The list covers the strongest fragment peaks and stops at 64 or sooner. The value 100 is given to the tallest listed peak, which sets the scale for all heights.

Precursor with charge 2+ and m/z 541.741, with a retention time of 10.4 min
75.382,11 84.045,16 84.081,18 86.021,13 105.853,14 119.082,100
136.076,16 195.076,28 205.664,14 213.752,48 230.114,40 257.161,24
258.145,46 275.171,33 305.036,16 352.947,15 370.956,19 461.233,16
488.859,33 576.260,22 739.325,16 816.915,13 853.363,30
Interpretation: TQNYDADQK 99%
Modifications: none
Formula: C44H67N13O19
Calculated monoisotopic mass: 1081.4676 Da
Bonds covered: 5 of 8
Protein's organism: Homo sapiens
Specificity: one end was not made by the enzyme
Order taken from the database: T1-Q2, A6-D7, Q8-K9
Explained peaks:
275.171  y2
461.233  y4
576.260  y5
739.325  y6
853.363  y7
230.114  b2
257.161  y2-H2O
258.145  y2-NH3
84.045  imm(Q-NH3)
84.081  imm(K-NH3)
136.076  imm(Y)

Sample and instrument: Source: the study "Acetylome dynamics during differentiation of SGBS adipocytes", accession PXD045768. Species: Homo sapiens. Conditions of this sample: strain: SGBS; material: differentiating adipocytes (cells); treatment: adipogenic differentiation; extract: acetyl-lysine immunoaffinity enriched peptides. The digestion used trypsin. Analysis was carried out on Q Exactive HF.